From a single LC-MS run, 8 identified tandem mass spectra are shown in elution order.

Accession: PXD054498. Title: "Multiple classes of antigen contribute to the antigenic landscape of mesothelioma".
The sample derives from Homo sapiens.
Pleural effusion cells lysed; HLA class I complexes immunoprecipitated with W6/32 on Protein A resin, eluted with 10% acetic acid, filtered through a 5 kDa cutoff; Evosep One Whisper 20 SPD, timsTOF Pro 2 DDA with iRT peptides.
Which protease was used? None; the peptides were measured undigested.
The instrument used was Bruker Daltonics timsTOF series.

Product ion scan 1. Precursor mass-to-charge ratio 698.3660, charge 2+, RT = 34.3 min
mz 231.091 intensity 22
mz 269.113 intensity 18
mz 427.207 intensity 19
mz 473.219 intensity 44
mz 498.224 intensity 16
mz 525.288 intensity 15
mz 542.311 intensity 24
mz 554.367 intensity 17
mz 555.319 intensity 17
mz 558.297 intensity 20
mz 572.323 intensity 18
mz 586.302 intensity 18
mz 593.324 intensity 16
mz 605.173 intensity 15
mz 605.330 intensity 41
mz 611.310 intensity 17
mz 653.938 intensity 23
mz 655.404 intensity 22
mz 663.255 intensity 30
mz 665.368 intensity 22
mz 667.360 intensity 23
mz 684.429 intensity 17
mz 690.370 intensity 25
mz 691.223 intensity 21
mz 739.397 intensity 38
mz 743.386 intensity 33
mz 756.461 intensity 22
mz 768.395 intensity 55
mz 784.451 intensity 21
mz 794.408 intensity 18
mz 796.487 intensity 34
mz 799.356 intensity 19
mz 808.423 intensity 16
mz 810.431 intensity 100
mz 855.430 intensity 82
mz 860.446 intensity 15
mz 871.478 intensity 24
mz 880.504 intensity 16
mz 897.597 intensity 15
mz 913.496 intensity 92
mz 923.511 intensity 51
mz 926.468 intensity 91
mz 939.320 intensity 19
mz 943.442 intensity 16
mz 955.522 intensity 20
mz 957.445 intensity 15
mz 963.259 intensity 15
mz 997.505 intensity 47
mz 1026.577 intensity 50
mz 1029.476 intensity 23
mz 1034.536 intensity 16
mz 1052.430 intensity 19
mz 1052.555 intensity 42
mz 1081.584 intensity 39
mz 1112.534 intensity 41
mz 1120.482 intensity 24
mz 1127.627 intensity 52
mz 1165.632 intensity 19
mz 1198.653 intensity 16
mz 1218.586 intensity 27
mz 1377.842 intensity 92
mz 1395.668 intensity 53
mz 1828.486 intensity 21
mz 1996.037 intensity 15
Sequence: TEIELAKQITSY [secure, 99%]
Bonds covered: 9 of 11; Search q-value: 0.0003
Annotated peaks:
231.091: b_2
269.113: y_2
473.219: b_4
555.319: b_10-H2O 2+
586.302: b_5
611.310: y_5
739.397: y_6
768.395: b_7-NH3
810.431: y_7
913.496: b_8
923.511: y_8
1026.577: b_9
1034.536: y_9-H2O
1052.555: y_9
1127.627: b_10
1165.632: y_10

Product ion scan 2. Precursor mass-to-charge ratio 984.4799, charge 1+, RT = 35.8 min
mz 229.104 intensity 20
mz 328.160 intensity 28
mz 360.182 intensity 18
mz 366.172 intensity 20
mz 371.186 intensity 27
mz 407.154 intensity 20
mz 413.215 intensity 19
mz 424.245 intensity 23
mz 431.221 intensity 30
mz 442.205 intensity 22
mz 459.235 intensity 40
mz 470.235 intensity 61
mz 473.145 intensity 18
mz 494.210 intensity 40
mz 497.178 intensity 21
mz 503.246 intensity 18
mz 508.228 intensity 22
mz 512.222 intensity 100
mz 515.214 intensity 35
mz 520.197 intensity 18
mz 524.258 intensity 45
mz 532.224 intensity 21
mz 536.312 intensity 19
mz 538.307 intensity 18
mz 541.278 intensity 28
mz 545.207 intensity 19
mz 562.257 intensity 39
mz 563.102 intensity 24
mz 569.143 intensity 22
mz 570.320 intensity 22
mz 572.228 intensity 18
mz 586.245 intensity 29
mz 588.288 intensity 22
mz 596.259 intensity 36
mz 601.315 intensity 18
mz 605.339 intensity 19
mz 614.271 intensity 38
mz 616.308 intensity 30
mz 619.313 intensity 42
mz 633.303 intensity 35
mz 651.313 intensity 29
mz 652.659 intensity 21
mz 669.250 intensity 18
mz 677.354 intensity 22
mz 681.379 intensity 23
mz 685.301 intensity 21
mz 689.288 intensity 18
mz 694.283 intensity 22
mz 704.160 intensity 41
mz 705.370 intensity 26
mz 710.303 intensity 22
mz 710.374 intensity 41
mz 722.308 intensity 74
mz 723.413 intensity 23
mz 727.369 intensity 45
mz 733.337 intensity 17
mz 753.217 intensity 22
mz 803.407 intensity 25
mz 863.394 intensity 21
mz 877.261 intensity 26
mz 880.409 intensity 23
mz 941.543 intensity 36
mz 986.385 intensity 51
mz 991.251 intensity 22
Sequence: VAYPMVAAY [probable, 90%]
Bonds covered: 4 of 8; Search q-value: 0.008
Annotated peaks:
413.215: b_4-H2O
431.221: b_4
562.257: b_5
651.313: y_6
803.407: b_8

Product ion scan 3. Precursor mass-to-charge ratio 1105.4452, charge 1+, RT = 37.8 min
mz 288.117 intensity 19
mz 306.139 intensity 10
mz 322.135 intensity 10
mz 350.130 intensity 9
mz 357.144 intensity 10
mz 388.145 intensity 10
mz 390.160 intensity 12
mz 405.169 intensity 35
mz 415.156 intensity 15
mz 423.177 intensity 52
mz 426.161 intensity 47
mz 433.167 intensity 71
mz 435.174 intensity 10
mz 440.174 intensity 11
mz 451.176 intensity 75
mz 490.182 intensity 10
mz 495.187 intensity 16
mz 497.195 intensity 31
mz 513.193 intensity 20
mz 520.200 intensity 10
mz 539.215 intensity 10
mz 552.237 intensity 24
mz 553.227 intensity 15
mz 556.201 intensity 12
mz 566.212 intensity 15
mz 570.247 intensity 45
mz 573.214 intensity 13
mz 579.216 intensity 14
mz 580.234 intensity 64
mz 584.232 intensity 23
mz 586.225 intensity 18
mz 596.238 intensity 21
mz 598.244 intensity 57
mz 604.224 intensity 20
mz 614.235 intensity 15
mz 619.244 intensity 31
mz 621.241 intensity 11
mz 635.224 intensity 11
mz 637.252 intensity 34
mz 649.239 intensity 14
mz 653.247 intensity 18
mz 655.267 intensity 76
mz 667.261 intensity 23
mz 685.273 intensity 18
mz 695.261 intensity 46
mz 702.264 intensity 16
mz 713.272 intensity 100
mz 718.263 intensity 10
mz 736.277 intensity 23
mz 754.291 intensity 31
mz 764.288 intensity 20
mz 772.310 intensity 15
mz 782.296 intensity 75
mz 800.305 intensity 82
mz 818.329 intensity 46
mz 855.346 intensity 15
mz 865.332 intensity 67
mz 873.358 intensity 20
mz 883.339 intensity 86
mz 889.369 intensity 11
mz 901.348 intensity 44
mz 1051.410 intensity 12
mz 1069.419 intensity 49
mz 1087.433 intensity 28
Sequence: ESAYFDSTW [secure, 99%]
Bonds covered: 7 of 8; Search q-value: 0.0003
Annotated peaks:
288.117: b_3
306.139: y_2
322.135: SAY internal
350.130: FDS internal
423.177: a_4
426.161: YFD internal
433.167: b_4-H2O
451.176: b_4
490.182: y_4-H2O
497.195: AYFD internal
513.193: YFDS internal
570.247: a_5
580.234: b_5-H2O
598.244: b_5
637.252: y_5-H2O
655.267: y_5
685.273: a_6
695.261: b_6-H2O
713.272: b_6
772.310: a_7
782.296: b_7-H2O
800.305: b_7
818.329: y_6
873.358: a_8
883.339: b_8-H2O
889.369: y_7
901.348: b_8
1087.433: prec-H2O

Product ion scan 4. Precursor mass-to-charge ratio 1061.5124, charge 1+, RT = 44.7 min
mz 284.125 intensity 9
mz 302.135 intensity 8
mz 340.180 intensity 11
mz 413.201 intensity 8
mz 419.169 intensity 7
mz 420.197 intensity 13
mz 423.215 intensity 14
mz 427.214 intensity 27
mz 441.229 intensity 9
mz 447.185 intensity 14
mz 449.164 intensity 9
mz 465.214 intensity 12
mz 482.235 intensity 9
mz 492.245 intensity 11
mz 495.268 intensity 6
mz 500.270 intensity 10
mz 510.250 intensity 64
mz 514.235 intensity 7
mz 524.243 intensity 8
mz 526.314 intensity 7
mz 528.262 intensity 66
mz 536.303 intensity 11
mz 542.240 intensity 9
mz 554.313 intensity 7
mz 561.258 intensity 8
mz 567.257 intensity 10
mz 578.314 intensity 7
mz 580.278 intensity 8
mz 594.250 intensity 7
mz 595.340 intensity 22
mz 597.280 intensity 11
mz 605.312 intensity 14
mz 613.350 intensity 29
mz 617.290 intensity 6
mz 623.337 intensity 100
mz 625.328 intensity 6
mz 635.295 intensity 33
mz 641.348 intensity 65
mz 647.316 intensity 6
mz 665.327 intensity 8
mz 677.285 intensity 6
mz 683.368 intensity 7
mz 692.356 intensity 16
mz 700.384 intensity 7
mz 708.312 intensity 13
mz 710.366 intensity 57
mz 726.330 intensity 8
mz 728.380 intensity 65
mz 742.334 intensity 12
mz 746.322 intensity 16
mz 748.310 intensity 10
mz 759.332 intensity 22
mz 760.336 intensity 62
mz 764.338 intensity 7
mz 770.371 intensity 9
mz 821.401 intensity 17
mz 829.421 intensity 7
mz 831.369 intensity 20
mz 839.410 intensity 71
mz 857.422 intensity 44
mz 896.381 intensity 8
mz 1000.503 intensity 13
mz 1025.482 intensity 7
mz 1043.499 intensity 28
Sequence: SPIETLSEW [secure, 99%]
Bonds covered: 6 of 8; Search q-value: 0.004
Annotated peaks:
340.180: PIE internal
427.214: b_4
441.229: PIET internal
500.270: a_5
510.250: b_5-H2O
528.262: b_5
554.313: PIETL internal
613.350: a_6
617.290: y_5-H2O
623.337: b_6-H2O
635.295: y_5
641.348: b_6
700.384: a_7
710.366: b_7-H2O
728.380: b_7
746.322: y_6-H2O
764.338: y_6
829.421: a_8
839.410: b_8-H2O
857.422: b_8
1043.499: prec-H2O

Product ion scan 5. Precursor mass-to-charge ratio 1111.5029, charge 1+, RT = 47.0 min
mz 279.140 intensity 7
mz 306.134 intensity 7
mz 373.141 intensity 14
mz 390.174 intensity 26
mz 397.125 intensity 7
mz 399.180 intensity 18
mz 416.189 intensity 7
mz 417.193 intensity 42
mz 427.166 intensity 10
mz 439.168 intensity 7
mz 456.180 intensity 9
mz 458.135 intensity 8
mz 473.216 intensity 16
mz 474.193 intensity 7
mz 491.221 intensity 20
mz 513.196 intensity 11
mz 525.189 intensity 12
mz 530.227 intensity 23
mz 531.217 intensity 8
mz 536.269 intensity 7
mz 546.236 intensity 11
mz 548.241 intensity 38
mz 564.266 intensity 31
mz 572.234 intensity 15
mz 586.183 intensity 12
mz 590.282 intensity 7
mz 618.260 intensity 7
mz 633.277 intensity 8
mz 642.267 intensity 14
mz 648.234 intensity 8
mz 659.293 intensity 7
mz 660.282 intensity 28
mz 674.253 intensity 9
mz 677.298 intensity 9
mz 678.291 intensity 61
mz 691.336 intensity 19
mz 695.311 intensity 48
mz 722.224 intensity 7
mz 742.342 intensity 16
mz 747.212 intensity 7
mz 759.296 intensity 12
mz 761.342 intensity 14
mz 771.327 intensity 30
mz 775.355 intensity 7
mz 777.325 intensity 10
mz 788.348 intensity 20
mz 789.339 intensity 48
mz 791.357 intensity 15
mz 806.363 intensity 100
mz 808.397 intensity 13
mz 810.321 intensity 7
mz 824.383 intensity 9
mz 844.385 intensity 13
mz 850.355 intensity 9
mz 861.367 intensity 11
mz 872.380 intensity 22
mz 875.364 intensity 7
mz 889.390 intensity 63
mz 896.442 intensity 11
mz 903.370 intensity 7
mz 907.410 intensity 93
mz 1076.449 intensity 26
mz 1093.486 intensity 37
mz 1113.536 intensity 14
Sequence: DTSIFNQTW [secure, 99%]
Bonds covered: 6 of 8; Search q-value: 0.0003
Annotated peaks:
390.174: FNQ internal
399.180: b_4-H2O
416.189: y_3-H2O
417.193: b_4
491.221: FNQT internal
530.227: y_4-H2O
531.217: y_4-NH3
536.269: a_5
548.241: y_4
564.266: b_5
660.282: b_6-H2O
677.298: y_5-H2O
678.291: b_6
695.311: y_5
788.348: b_7-H2O
789.339: b_7-NH3
791.357: y_6-NH3
806.363: b_7
808.397: y_6
889.390: b_8-H2O
907.410: b_8
1093.486: prec-H2O

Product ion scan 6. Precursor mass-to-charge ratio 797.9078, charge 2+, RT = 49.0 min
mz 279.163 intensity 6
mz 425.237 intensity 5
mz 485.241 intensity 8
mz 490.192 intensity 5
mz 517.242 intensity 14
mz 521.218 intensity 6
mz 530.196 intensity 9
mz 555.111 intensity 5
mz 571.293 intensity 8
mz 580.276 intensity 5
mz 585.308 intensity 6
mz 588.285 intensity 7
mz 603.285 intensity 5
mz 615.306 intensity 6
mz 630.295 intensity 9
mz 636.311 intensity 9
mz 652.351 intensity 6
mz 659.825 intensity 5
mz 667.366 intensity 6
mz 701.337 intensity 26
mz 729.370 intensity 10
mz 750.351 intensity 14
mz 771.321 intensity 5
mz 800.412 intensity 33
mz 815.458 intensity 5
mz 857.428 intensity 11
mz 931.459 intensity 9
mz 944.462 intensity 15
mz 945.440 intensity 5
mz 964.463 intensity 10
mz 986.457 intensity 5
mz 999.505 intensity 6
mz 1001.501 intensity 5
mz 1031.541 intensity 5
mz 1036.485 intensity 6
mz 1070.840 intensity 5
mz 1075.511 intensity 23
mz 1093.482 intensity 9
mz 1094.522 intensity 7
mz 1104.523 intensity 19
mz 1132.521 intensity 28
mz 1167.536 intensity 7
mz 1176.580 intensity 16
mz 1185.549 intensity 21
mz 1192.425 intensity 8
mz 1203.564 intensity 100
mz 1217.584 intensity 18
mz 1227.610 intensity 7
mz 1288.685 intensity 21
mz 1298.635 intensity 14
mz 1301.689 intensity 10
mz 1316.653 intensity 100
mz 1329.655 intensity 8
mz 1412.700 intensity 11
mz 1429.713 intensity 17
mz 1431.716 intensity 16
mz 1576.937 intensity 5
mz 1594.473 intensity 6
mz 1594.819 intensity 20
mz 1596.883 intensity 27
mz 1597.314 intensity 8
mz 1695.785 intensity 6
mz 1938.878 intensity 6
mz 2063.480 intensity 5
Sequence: VKEQSEVGSMGALLF [secure, 99%]
Bonds covered: 9 of 14; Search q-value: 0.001
Annotated peaks:
279.163: y_2
701.337: b_6
800.412: b_7
857.428: b_8
944.462: b_9
1075.511: b_10
1104.523: a_11
1132.521: b_11
1185.549: b_12-H2O
1203.564: b_12
1298.635: b_13-H2O
1316.653: b_13
1412.700: b_14-NH3
1429.713: b_14
1594.819: prec

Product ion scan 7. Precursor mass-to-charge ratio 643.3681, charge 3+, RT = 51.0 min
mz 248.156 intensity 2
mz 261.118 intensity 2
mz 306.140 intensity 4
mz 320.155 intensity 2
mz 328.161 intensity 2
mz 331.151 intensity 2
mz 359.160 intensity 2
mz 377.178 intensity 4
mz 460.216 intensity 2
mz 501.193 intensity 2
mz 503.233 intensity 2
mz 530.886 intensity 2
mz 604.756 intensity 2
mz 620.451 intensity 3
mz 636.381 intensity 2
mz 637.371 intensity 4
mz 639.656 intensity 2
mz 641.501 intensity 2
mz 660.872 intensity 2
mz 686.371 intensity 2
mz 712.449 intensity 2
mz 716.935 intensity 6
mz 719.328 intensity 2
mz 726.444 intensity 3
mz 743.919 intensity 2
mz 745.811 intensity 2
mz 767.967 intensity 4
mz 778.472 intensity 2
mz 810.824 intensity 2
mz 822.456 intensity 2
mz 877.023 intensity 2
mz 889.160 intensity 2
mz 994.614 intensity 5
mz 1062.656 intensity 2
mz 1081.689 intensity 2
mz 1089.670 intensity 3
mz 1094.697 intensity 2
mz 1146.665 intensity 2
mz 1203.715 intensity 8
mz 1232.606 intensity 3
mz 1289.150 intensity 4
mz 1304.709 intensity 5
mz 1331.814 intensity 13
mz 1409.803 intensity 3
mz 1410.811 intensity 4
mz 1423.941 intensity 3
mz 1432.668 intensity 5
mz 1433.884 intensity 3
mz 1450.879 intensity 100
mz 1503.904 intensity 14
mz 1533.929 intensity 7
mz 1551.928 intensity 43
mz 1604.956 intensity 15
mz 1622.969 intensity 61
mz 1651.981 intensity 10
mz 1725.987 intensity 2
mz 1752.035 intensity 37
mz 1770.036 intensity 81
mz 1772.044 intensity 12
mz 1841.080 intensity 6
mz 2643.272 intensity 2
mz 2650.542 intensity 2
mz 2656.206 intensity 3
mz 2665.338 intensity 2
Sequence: SAFATPFLVVRHQLLKT [probable, 90%]
Bonds covered: 7 of 16; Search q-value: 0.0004
Annotated peaks:
248.156: y_2
306.140: b_3
320.155: FAT internal
359.160: b_4-H2O
377.178: b_4
460.216: b_5-H2O
637.371: prec-H2O 3+
712.449: PFLVVR internal
716.935: y_12-H2O 2+
767.967: y_13-NH3 2+
877.023: y_15-NH3 2+
994.614: y_8
1433.884: y_12-NH3
1450.879: y_12
1533.929: y_13-H2O
1551.928: y_13
1604.956: y_14-H2O
1622.969: y_14
1752.035: y_15-H2O
1770.036: y_15
1841.080: y_16

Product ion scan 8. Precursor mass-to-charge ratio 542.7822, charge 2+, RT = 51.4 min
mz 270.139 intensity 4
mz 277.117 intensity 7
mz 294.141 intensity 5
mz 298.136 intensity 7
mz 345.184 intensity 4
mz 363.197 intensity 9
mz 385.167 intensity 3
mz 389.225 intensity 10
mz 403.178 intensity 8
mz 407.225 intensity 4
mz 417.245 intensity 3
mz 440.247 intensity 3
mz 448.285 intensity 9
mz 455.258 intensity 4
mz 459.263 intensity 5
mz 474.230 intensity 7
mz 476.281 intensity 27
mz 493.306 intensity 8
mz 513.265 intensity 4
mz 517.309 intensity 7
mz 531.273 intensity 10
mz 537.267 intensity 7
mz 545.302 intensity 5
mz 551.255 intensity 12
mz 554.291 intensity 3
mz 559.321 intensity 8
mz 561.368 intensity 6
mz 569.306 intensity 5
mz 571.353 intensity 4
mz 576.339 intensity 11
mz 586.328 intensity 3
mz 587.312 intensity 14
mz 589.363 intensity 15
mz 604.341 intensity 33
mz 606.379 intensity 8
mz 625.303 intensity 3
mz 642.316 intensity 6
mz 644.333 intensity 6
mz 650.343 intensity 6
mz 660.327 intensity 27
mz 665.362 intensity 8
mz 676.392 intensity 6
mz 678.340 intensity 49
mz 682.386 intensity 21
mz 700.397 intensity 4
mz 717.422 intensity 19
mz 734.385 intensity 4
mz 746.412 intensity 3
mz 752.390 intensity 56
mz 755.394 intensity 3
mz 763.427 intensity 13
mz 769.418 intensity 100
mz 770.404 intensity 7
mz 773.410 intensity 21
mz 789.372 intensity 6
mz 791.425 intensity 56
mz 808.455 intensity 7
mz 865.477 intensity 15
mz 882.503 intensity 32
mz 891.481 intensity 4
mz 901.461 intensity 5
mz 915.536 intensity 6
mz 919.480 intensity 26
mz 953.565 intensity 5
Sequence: DSISKFLQF [secure, 99%]
Bonds covered: 7 of 8; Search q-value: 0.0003
Annotated peaks:
277.117: y_2-NH3
294.141: y_2
298.136: b_3-H2O
345.184: SKF-H2O internal
363.197: SKF internal
385.167: b_4-H2O
403.178: b_4
407.225: y_3
476.281: ISKF internal
513.265: b_5-H2O
517.309: KFLQ internal
531.273: b_5
537.267: y_4-NH3
554.291: y_4
650.343: a_6
660.327: b_6-H2O
665.362: y_5-NH3
678.340: b_6
682.386: y_5
752.390: y_6-NH3
763.427: a_7
769.418: y_6
773.410: b_7-H2O
791.425: b_7
865.477: y_7-NH3
882.503: y_7
891.481: a_8
901.461: b_8-H2O
919.480: b_8